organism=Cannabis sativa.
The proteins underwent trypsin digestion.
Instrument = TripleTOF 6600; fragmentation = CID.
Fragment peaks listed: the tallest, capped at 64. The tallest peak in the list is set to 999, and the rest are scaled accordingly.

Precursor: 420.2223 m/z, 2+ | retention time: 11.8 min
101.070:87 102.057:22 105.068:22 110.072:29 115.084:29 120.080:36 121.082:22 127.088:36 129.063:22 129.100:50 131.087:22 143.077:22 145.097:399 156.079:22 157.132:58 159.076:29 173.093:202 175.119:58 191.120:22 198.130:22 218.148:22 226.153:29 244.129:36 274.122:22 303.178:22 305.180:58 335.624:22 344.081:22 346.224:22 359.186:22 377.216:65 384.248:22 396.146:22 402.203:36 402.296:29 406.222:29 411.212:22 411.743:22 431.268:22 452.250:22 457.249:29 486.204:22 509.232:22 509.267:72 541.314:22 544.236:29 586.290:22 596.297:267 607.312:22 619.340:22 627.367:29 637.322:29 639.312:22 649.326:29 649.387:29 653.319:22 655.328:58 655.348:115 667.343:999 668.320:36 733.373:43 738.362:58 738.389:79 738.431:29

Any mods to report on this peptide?
None to report.

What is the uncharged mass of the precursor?
With 1.00728 as the proton mass, (m/z − 1.00728) × 2 = 838.430 Da.

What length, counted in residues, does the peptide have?
The peptide is 9 residues long.

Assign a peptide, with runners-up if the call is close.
{"TAASGFSAK": 0.99}

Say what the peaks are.
| m/z | ion |
|---|---|
| 120.08 | immonium F |
| 129.10 | y1-H2O |
| 145.10 | a2 |
| 159.08 | int. AS |
| 173.09 | b2 |
| 218.15 | y2 |
| 244.13 | b3 |
| 305.18 | y3 |
| 411.21 | p-H2O++ |
| 452.25 | y4 |
| 509.27 | y5 |
| 596.30 | y6 |
| 649.33 | y7-H2O |
| 667.34 | y7 |
| 738.39 | y8 |

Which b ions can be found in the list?
b2 and b3.

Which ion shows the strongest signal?
The identity of the m/z 667.343 peak is y7: the last 7 residues (ASGFSAK), charge 1+.

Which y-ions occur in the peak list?
y2, y3, y4, y5, y6, y7 and y8.